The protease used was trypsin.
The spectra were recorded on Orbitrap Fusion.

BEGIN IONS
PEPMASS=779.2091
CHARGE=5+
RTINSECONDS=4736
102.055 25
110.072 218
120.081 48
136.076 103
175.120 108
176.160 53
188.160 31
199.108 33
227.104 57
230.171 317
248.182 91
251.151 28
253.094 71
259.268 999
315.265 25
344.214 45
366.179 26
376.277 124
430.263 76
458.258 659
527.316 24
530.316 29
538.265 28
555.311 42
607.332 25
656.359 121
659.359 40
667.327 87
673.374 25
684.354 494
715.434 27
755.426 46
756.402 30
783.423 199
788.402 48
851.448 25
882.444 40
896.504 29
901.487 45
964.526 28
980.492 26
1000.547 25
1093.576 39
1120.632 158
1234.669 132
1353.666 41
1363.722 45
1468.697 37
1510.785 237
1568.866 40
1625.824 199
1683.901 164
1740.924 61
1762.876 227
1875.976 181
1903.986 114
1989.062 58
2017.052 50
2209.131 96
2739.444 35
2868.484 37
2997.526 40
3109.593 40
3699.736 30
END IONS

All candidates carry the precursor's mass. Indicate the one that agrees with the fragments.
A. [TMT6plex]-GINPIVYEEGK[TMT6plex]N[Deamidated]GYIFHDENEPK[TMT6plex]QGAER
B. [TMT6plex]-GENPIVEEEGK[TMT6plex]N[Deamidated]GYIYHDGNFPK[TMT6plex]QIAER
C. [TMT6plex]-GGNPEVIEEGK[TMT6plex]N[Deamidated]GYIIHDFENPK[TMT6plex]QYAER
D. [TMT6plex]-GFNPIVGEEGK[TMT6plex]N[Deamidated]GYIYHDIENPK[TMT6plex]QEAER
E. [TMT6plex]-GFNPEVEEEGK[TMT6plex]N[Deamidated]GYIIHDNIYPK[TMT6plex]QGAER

[TMT6plex]-GGNPEVIEEGK[TMT6plex]N[Deamidated]GYIIHDFENPK[TMT6plex]QYAER, choice C.

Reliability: 98%
Labelled peaks: {"458.258": "b3", "684.354": "b5", "230.171": "intact tag", "1510.785": "y10", "1762.876": "y12", "110.072": "Imm-H", "1625.824": "y11", "783.423": "b6", "1875.976": "y13", "1683.901": "b12", "1120.632": "y7", "1234.669": "y8", "656.359": "a5", "1903.986": "b14", "175.120": "y1", "136.076": "Imm-Y", "2209.131": "y16", "667.327": "b5-NH3", "430.263": "a3", "253.094": "int(HD)", "1740.924": "b13", "1989.062": "y14", "227.104": "int(PE)", "120.081": "Imm-F", "755.426": "a6", "344.214": "b2", "1363.722": "y9", "555.311": "b4", "1568.866": "b11", "3109.593": "y22", "659.359": "int(EGK[TMT6plex]N[Deamidated])", "199.108": "int(PE-CO)", "756.402": "b17(3+)", "530.316": "int(GK[TMT6plex]N[Deamidated])", "896.504": "b7", "251.151": "int(IH)", "538.265": "y4", "366.179": "int(IHD)", "673.374": "int(EEGK[TMT6plex])", "102.055": "Imm-E", "527.316": "a4"}